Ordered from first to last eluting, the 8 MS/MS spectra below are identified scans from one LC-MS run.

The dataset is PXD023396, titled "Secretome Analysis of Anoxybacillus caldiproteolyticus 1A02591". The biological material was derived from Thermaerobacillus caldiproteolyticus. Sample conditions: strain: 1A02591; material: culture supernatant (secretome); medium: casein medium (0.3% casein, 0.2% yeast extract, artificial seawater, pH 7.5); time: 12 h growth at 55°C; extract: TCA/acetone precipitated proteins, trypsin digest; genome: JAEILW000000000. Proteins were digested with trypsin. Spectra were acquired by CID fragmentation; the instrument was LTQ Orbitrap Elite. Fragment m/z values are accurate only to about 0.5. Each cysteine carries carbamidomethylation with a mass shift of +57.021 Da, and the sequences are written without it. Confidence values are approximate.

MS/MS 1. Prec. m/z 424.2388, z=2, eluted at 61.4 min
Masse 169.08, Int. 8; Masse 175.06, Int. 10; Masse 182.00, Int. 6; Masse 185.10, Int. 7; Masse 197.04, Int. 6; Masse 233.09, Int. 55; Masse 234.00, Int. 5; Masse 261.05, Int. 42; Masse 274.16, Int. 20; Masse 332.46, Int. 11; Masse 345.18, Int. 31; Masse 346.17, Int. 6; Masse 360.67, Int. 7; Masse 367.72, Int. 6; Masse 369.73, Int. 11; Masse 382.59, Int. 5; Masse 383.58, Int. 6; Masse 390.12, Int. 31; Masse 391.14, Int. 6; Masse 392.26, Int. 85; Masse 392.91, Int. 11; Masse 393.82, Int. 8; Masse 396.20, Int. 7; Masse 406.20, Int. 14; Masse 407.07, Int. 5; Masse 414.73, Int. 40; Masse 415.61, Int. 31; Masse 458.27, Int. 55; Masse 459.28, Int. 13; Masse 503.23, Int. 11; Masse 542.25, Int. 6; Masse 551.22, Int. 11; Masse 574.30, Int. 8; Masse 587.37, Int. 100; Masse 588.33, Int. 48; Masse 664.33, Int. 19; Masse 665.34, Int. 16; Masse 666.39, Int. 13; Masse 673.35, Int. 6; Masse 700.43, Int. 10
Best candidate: M[Oxidation]LELAVR
ID confidence: secure
Modifications: oxidation on M1
Molecular formula: C36H66N10O11S
Source protein: Large ribosomal subunit protein uL13 (rplM, A0A7V9ZAG4)
Assigned peaks:
Masse 169.08, Int. 8 [n/a]; Masse 175.06, Int. 10 [y1]; Masse 182.00, Int. 6 [n/a]; Masse 185.10, Int. 7 [n/a]; Masse 197.04, Int. 6 [n/a]; Masse 233.09, Int. 55 [a2]; Masse 234.00, Int. 5 [n/a]; Masse 261.05, Int. 42 [b2]; Masse 274.16, Int. 20 [y2]; Masse 332.46, Int. 11 [n/a]; Masse 345.18, Int. 31 [y3]; Masse 346.17, Int. 6 [n/a]; Masse 360.67, Int. 7 [n/a]; Masse 367.72, Int. 6 [n/a]; Masse 369.73, Int. 11 [n/a]; Masse 382.59, Int. 5 [n/a]; Masse 383.58, Int. 6 [n/a]; Masse 390.12, Int. 31 [b3]; Masse 391.14, Int. 6 [b3 isotope]; Masse 392.26, Int. 85 [n/a]; Masse 392.91, Int. 11 [n/a]; Masse 393.82, Int. 8 [n/a]; Masse 396.20, Int. 7 [n/a]; Masse 406.20, Int. 14 [n/a]; Masse 407.07, Int. 5 [n/a]; Masse 414.73, Int. 40 [precursor-H2O^2]; Masse 415.61, Int. 31 [n/a]; Masse 458.27, Int. 55 [y4]; Masse 459.28, Int. 13 [y4 isotope]; Masse 503.23, Int. 11 [b4]; Masse 542.25, Int. 6 [n/a]; Masse 551.22, Int. 11 [n/a]; Masse 574.30, Int. 8 [b5]; Masse 587.37, Int. 100 [y5]; Masse 588.33, Int. 48 [y5 isotope]; Masse 664.33, Int. 19 [n/a]; Masse 665.34, Int. 16 [n/a]; Masse 666.39, Int. 13 [n/a]; Masse 673.35, Int. 6 [b6]; Masse 700.43, Int. 10 [y6]

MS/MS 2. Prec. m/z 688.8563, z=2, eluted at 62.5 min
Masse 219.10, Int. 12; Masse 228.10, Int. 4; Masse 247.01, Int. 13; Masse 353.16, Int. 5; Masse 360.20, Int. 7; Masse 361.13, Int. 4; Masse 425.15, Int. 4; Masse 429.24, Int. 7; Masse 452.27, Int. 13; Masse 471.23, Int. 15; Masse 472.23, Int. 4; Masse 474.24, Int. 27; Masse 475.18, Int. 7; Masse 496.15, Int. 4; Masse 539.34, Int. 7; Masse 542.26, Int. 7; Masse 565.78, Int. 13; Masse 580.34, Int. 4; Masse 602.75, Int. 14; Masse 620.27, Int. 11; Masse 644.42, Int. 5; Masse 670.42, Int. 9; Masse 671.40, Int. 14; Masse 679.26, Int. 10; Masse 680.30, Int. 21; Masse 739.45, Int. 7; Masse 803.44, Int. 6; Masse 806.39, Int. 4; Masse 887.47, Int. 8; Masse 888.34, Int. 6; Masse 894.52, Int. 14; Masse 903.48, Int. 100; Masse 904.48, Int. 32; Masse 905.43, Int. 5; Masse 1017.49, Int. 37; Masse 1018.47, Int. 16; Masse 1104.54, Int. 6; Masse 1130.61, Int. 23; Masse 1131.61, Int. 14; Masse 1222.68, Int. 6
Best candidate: FVINPSVEQSEK
ID confidence: probable
Modifications: none
Molecular formula: C61H97N15O21
Source protein: Polyribonucleotide nucleotidyltransferase (pnp, A0A7V9Z4M6)
Assigned peaks:
Masse 219.10, Int. 12 [a2]; Masse 228.10, Int. 4 [n/a]; Masse 247.01, Int. 13 [b2]; Masse 353.16, Int. 5 [n/a]; Masse 360.20, Int. 7 [b3]; Masse 361.13, Int. 4 [n/a]; Masse 425.15, Int. 4 [n/a]; Masse 429.24, Int. 7 [n/a]; Masse 452.27, Int. 13 [y8^2]; Masse 471.23, Int. 15 [n/a]; Masse 472.23, Int. 4 [n/a]; Masse 474.24, Int. 27 [b4]; Masse 475.18, Int. 7 [b4 isotope]; Masse 496.15, Int. 4 [n/a]; Masse 539.34, Int. 7 [n/a]; Masse 542.26, Int. 7 [n/a]; Masse 565.78, Int. 13 [y10^2]; Masse 580.34, Int. 4 [n/a]; Masse 602.75, Int. 14 [n/a]; Masse 620.27, Int. 11 [y5]; Masse 644.42, Int. 5 [n/a]; Masse 670.42, Int. 9 [n/a]; Masse 671.40, Int. 14 [n/a]; Masse 679.26, Int. 10 [n/a]; Masse 680.30, Int. 21 [n/a]; Masse 739.45, Int. 7 [b7-H2O]; Masse 803.44, Int. 6 [n/a]; Masse 806.39, Int. 4 [y7]; Masse 887.47, Int. 8 [n/a]; Masse 888.34, Int. 6 [n/a]; Masse 894.52, Int. 14 [n/a]; Masse 903.48, Int. 100 [y8]; Masse 904.48, Int. 32 [y8 isotope]; Masse 905.43, Int. 5 [n/a]; Masse 1017.49, Int. 37 [y9]; Masse 1018.47, Int. 16 [y9 isotope]; Masse 1104.54, Int. 6 [n/a]; Masse 1130.61, Int. 23 [y10]; Masse 1131.61, Int. 14 [y10 isotope]; Masse 1222.68, Int. 6 [n/a]

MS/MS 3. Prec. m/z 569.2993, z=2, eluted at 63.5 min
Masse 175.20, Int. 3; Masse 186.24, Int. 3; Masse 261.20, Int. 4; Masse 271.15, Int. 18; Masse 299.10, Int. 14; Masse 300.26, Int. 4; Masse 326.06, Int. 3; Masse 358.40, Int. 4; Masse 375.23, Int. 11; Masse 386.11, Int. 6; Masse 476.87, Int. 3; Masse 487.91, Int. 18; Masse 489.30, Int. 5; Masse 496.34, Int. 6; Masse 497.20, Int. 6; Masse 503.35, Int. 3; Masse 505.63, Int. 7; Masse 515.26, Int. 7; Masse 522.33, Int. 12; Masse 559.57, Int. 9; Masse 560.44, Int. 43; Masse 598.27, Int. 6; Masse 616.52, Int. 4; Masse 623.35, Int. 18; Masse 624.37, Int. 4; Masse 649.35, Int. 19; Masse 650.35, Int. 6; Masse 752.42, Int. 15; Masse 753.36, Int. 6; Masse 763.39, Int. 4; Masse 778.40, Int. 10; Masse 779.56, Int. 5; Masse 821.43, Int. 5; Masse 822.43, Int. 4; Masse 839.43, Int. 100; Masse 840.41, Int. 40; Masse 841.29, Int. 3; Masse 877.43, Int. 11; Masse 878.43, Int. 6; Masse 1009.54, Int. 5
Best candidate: GAGISETFTVR
ID confidence: secure
Modifications: none
Molecular formula: C49H80N14O17
Source protein: Large ribosomal subunit protein bL19 (rplS, A0A7W0BXH4)
Assigned peaks:
Masse 175.20, Int. 3 [y1]; Masse 186.24, Int. 3 [b3]; Masse 261.20, Int. 4 [n/a]; Masse 271.15, Int. 18 [a4]; Masse 299.10, Int. 14 [b4]; Masse 300.26, Int. 4 [n/a]; Masse 326.06, Int. 3 [n/a]; Masse 358.40, Int. 4 [n/a]; Masse 375.23, Int. 11 [y3]; Masse 386.11, Int. 6 [b5]; Masse 476.87, Int. 3 [y8^2]; Masse 487.91, Int. 18 [n/a]; Masse 489.30, Int. 5 [n/a]; Masse 496.34, Int. 6 [n/a]; Masse 497.20, Int. 6 [n/a]; Masse 503.35, Int. 3 [n/a]; Masse 505.63, Int. 7 [n/a]; Masse 515.26, Int. 7 [b6]; Masse 522.33, Int. 12 [y4]; Masse 559.57, Int. 9 [n/a]; Masse 560.44, Int. 43 [precursor-H2O^2]; Masse 598.27, Int. 6 [b7-H2O]; Masse 616.52, Int. 4 [n/a]; Masse 623.35, Int. 18 [y5]; Masse 624.37, Int. 4 [y5 isotope]; Masse 649.35, Int. 19 [n/a]; Masse 650.35, Int. 6 [n/a]; Masse 752.42, Int. 15 [y6]; Masse 753.36, Int. 6 [y6 isotope]; Masse 763.39, Int. 4 [b8]; Masse 778.40, Int. 10 [n/a]; Masse 779.56, Int. 5 [n/a]; Masse 821.43, Int. 5 [y7-H2O]; Masse 822.43, Int. 4 [n/a]; Masse 839.43, Int. 100 [y7]; Masse 840.41, Int. 40 [y7 isotope]; Masse 841.29, Int. 3 [n/a]; Masse 877.43, Int. 11 [n/a]; Masse 878.43, Int. 6 [n/a]; Masse 1009.54, Int. 5 [y9]

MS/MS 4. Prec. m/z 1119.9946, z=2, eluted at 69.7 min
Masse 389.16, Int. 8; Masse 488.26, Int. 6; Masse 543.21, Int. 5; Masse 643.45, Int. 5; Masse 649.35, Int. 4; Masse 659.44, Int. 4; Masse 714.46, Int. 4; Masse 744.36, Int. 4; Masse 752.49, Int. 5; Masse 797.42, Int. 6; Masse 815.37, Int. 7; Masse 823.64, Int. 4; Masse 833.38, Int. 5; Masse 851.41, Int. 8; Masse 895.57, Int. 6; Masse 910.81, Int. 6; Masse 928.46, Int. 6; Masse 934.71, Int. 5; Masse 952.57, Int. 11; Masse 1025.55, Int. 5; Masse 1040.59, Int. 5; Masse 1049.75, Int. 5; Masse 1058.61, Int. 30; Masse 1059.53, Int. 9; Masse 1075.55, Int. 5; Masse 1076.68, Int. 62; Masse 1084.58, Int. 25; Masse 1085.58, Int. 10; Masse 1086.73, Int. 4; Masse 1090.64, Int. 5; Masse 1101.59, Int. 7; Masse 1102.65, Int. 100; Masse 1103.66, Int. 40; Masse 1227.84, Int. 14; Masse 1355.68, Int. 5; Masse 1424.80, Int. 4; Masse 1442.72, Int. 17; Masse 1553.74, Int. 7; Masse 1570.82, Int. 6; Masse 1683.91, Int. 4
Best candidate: GGYDYLQSQSDSDYATNLNK
ID confidence: probable
Modifications: none
Molecular formula: C95H139N25O38
Source protein: Basic membrane protein A (HNR31_003371, A0A7V9Z9M9)
Assigned peaks:
Masse 389.16, Int. 8 [n/a]; Masse 488.26, Int. 6 [y4]; Masse 543.21, Int. 5 [n/a]; Masse 643.45, Int. 5 [y6-NH3]; Masse 649.35, Int. 4 [n/a]; Masse 659.44, Int. 4 [n/a]; Masse 714.46, Int. 4 [n/a]; Masse 744.36, Int. 4 [n/a]; Masse 752.49, Int. 5 [n/a]; Masse 797.42, Int. 6 [b7]; Masse 815.37, Int. 7 [n/a]; Masse 823.64, Int. 4 [y7]; Masse 833.38, Int. 5 [n/a]; Masse 851.41, Int. 8 [n/a]; Masse 895.57, Int. 6 [n/a]; Masse 910.81, Int. 6 [n/a]; Masse 928.46, Int. 6 [n/a]; Masse 934.71, Int. 5 [n/a]; Masse 952.57, Int. 11 [n/a]; Masse 1025.55, Int. 5 [y9]; Masse 1040.59, Int. 5 [n/a]; Masse 1049.75, Int. 5 [n/a]; Masse 1058.61, Int. 30 [n/a]; Masse 1059.53, Int. 9 [n/a]; Masse 1075.55, Int. 5 [n/a]; Masse 1076.68, Int. 62 [n/a]; Masse 1084.58, Int. 25 [n/a]; Masse 1085.58, Int. 10 [n/a]; Masse 1086.73, Int. 4 [n/a]; Masse 1090.64, Int. 5 [n/a]; Masse 1101.59, Int. 7 [n/a]; Masse 1102.65, Int. 100 [n/a]; Masse 1103.66, Int. 40 [n/a]; Masse 1227.84, Int. 14 [y11]; Masse 1355.68, Int. 5 [y12]; Masse 1424.80, Int. 4 [y13-H2O]; Masse 1442.72, Int. 17 [y13]; Masse 1553.74, Int. 7 [y14-NH3]; Masse 1570.82, Int. 6 [y14]; Masse 1683.91, Int. 4 [y15]

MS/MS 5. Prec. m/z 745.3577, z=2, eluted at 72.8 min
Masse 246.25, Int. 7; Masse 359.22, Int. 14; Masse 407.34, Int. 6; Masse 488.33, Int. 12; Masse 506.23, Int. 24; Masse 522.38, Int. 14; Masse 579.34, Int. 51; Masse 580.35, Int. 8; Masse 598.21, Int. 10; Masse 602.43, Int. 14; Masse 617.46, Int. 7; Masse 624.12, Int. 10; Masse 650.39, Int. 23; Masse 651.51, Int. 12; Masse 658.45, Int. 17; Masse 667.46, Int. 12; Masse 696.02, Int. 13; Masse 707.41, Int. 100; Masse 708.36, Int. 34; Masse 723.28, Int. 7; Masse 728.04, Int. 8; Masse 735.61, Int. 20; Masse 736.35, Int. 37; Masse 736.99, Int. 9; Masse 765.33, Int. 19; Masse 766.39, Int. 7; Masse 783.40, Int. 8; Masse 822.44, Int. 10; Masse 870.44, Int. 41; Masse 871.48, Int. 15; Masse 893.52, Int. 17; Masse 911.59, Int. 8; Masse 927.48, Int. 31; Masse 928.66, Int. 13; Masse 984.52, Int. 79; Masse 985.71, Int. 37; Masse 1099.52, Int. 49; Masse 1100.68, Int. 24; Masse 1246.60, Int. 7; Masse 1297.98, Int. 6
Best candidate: VGSFDGGYGAGYLAR
ID confidence: secure
Modifications: none
Molecular formula: C67H96N18O21
Source protein: 1,4-dihydroxy-2-naphthoyl-CoA synthase (menB, A0A7V9Z4J4)
Assigned peaks:
Masse 246.25, Int. 7 [y2]; Masse 359.22, Int. 14 [y3]; Masse 407.34, Int. 6 [n/a]; Masse 488.33, Int. 12 [b5-H2O]; Masse 506.23, Int. 24 [b5]; Masse 522.38, Int. 14 [y4]; Masse 579.34, Int. 51 [y5]; Masse 580.35, Int. 8 [y5 isotope]; Masse 598.21, Int. 10 [n/a]; Masse 602.43, Int. 14 [n/a]; Masse 617.46, Int. 7 [n/a]; Masse 624.12, Int. 10 [y12^2]; Masse 650.39, Int. 23 [y6]; Masse 651.51, Int. 12 [y6 isotope]; Masse 658.45, Int. 17 [y13-H2O^2]; Masse 667.46, Int. 12 [y13^2]; Masse 696.02, Int. 13 [y14^2]; Masse 707.41, Int. 100 [y7]; Masse 708.36, Int. 34 [y7 isotope]; Masse 723.28, Int. 7 [n/a]; Masse 728.04, Int. 8 [n/a]; Masse 735.61, Int. 20 [n/a]; Masse 736.35, Int. 37 [precursor-H2O^2]; Masse 736.99, Int. 9 [n/a]; Masse 765.33, Int. 19 [b8-H2O]; Masse 766.39, Int. 7 [b8-H2O isotope]; Masse 783.40, Int. 8 [b8]; Masse 822.44, Int. 10 [b9-H2O]; Masse 870.44, Int. 41 [y8]; Masse 871.48, Int. 15 [y8 isotope]; Masse 893.52, Int. 17 [b10-H2O]; Masse 911.59, Int. 8 [n/a]; Masse 927.48, Int. 31 [y9]; Masse 928.66, Int. 13 [y9 isotope]; Masse 984.52, Int. 79 [y10]; Masse 985.71, Int. 37 [y10 isotope]; Masse 1099.52, Int. 49 [y11]; Masse 1100.68, Int. 24 [y11 isotope]; Masse 1246.60, Int. 7 [y12]; Masse 1297.98, Int. 6 [n/a]

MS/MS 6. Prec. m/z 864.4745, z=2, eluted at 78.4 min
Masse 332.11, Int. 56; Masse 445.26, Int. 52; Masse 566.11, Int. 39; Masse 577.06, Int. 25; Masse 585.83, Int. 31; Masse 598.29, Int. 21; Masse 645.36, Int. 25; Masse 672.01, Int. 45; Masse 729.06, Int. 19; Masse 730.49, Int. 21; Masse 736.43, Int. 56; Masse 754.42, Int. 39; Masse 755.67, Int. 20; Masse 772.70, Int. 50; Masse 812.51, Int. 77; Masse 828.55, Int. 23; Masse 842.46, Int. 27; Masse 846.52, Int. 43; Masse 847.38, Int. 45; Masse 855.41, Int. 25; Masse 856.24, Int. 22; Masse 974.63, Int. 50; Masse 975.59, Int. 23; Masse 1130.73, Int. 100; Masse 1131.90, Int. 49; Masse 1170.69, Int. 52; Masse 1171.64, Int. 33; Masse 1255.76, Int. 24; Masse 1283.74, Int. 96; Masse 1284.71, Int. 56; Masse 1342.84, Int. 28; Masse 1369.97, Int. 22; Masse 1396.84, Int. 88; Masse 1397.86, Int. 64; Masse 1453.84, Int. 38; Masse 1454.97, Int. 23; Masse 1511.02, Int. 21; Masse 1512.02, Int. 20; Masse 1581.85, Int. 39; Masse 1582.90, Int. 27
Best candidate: ALSNPDRPFTAIIGGAK
ID confidence: secure
Modifications: none
Molecular formula: C77H126N22O23
Source protein: Phosphoglycerate kinase (pgk, A0A7W0C0J8)
Assigned peaks:
Masse 332.11, Int. 56 [y4]; Masse 445.26, Int. 52 [y5]; Masse 566.11, Int. 39 [y11^2]; Masse 577.06, Int. 25 [n/a]; Masse 585.83, Int. 31 [b11^2]; Masse 598.29, Int. 21 [b6]; Masse 645.36, Int. 25 [n/a]; Masse 672.01, Int. 45 [y13^2]; Masse 729.06, Int. 19 [y14^2]; Masse 730.49, Int. 21 [y8]; Masse 736.43, Int. 56 [b7-H2O]; Masse 754.42, Int. 39 [b7]; Masse 755.67, Int. 20 [n/a]; Masse 772.70, Int. 50 [y15^2]; Masse 812.51, Int. 77 [n/a]; Masse 828.55, Int. 23 [n/a]; Masse 842.46, Int. 27 [n/a]; Masse 846.52, Int. 43 [n/a]; Masse 847.38, Int. 45 [n/a]; Masse 855.41, Int. 25 [precursor-H2O^2]; Masse 856.24, Int. 22 [n/a]; Masse 974.63, Int. 50 [y10]; Masse 975.59, Int. 23 [y10 isotope]; Masse 1130.73, Int. 100 [y11]; Masse 1131.90, Int. 49 [y11 isotope]; Masse 1170.69, Int. 52 [b11]; Masse 1171.64, Int. 33 [b11 isotope]; Masse 1255.76, Int. 24 [a12]; Masse 1283.74, Int. 96 [b12]; Masse 1284.71, Int. 56 [b12 isotope]; Masse 1342.84, Int. 28 [y13]; Masse 1369.97, Int. 22 [n/a]; Masse 1396.84, Int. 88 [b13]; Masse 1397.86, Int. 64 [b13 isotope]; Masse 1453.84, Int. 38 [b14]; Masse 1454.97, Int. 23 [b14 isotope]; Masse 1511.02, Int. 21 [b15]; Masse 1512.02, Int. 20 [b15 isotope]; Masse 1581.85, Int. 39 [b16]; Masse 1582.90, Int. 27 [b16 isotope]

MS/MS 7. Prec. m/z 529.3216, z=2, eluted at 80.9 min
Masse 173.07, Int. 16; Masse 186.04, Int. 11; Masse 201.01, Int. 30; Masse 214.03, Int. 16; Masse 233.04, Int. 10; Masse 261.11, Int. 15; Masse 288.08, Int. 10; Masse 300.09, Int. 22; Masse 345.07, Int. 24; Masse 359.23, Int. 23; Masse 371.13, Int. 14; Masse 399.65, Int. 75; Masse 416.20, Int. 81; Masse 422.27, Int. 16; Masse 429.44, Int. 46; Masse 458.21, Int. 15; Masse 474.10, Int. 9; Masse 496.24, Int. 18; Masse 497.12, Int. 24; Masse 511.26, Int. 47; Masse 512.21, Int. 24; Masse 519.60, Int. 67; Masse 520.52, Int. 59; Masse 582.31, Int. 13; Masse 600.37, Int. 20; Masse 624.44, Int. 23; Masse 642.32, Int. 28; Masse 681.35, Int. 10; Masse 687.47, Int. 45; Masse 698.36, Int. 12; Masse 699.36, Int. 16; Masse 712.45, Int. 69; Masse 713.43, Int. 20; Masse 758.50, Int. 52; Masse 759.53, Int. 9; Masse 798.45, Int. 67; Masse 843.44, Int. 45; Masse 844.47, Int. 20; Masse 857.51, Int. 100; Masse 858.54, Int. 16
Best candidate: TVVASALGALR
ID confidence: secure
Modifications: none
Molecular formula: C46H84N14O14
Source protein: Aspartate--tRNA(Asp/Asn) ligase (aspS, A0A7V9Z3Y5)
Assigned peaks:
Masse 173.07, Int. 16 [a2]; Masse 186.04, Int. 11 [n/a]; Masse 201.01, Int. 30 [b2]; Masse 214.03, Int. 16 [n/a]; Masse 233.04, Int. 10 [n/a]; Masse 261.11, Int. 15 [n/a]; Masse 288.08, Int. 10 [y2]; Masse 300.09, Int. 22 [b3]; Masse 345.07, Int. 24 [n/a]; Masse 359.23, Int. 23 [y3]; Masse 371.13, Int. 14 [b4]; Masse 399.65, Int. 75 [n/a]; Masse 416.20, Int. 81 [y4]; Masse 422.27, Int. 16 [n/a]; Masse 429.44, Int. 46 [y9^2]; Masse 458.21, Int. 15 [b5]; Masse 474.10, Int. 9 [n/a]; Masse 496.24, Int. 18 [n/a]; Masse 497.12, Int. 24 [n/a]; Masse 511.26, Int. 47 [b6-H2O]; Masse 512.21, Int. 24 [n/a]; Masse 519.60, Int. 67 [n/a]; Masse 520.52, Int. 59 [n/a]; Masse 582.31, Int. 13 [n/a]; Masse 600.37, Int. 20 [y6]; Masse 624.44, Int. 23 [b7-H2O]; Masse 642.32, Int. 28 [b7]; Masse 681.35, Int. 10 [b8-H2O]; Masse 687.47, Int. 45 [y7]; Masse 698.36, Int. 12 [n/a]; Masse 699.36, Int. 16 [b8]; Masse 712.45, Int. 69 [n/a]; Masse 713.43, Int. 20 [n/a]; Masse 758.50, Int. 52 [y8]; Masse 759.53, Int. 9 [y8 isotope]; Masse 798.45, Int. 67 [n/a]; Masse 843.44, Int. 45 [n/a]; Masse 844.47, Int. 20 [n/a]; Masse 857.51, Int. 100 [y9]; Masse 858.54, Int. 16 [y9 isotope]

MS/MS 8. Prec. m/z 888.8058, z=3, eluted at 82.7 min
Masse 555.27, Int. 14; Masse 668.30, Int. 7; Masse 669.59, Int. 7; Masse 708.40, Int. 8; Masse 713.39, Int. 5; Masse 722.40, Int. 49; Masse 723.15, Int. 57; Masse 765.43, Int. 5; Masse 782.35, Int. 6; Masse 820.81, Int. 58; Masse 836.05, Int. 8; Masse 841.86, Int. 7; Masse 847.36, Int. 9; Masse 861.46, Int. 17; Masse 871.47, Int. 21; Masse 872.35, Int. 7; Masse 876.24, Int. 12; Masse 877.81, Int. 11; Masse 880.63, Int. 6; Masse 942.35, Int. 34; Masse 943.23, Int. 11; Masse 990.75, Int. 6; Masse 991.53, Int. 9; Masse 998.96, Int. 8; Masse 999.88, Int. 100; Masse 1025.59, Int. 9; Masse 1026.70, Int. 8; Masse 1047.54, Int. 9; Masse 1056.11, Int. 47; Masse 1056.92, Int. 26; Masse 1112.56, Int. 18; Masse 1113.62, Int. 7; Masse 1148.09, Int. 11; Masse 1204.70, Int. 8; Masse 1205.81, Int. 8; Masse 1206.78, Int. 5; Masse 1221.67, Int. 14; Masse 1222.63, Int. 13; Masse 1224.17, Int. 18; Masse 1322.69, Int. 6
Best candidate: AALDALLNNEPVPTQQKPSIGCSIK
ID confidence: probable
Modifications: only the fixed ones
Molecular formula: C115H194N32O38S
Source protein: Peroxiredoxin (HNR31_002113, A0A7V9Z7E9)
Assigned peaks:
Masse 555.27, Int. 14 [b6]; Masse 668.30, Int. 7 [b7]; Masse 669.59, Int. 7 [n/a]; Masse 708.40, Int. 8 [n/a]; Masse 713.39, Int. 5 [y13-H2O^2]; Masse 722.40, Int. 49 [y13^2]; Masse 723.15, Int. 57 [n/a]; Masse 765.43, Int. 5 [n/a]; Masse 782.35, Int. 6 [b8]; Masse 820.81, Int. 58 [y15^2]; Masse 836.05, Int. 8 [n/a]; Masse 841.86, Int. 7 [n/a]; Masse 847.36, Int. 9 [n/a]; Masse 861.46, Int. 17 [y8]; Masse 871.47, Int. 21 [n/a]; Masse 872.35, Int. 7 [n/a]; Masse 876.24, Int. 12 [y16-H2O^2]; Masse 877.81, Int. 11 [n/a]; Masse 880.63, Int. 6 [n/a]; Masse 942.35, Int. 34 [y17^2]; Masse 943.23, Int. 11 [n/a]; Masse 990.75, Int. 6 [n/a]; Masse 991.53, Int. 9 [n/a]; Masse 998.96, Int. 8 [y18^2]; Masse 999.88, Int. 100 [n/a]; Masse 1025.59, Int. 9 [b10]; Masse 1026.70, Int. 8 [n/a]; Masse 1047.54, Int. 9 [n/a]; Masse 1056.11, Int. 47 [n/a]; Masse 1056.92, Int. 26 [n/a]; Masse 1112.56, Int. 18 [y20^2]; Masse 1113.62, Int. 7 [n/a]; Masse 1148.09, Int. 11 [y21^2]; Masse 1204.70, Int. 8 [b12-NH3]; Masse 1205.81, Int. 8 [n/a]; Masse 1206.78, Int. 5 [n/a]; Masse 1221.67, Int. 14 [b12]; Masse 1222.63, Int. 13 [b12 isotope]; Masse 1224.17, Int. 18 [n/a]; Masse 1322.69, Int. 6 [n/a]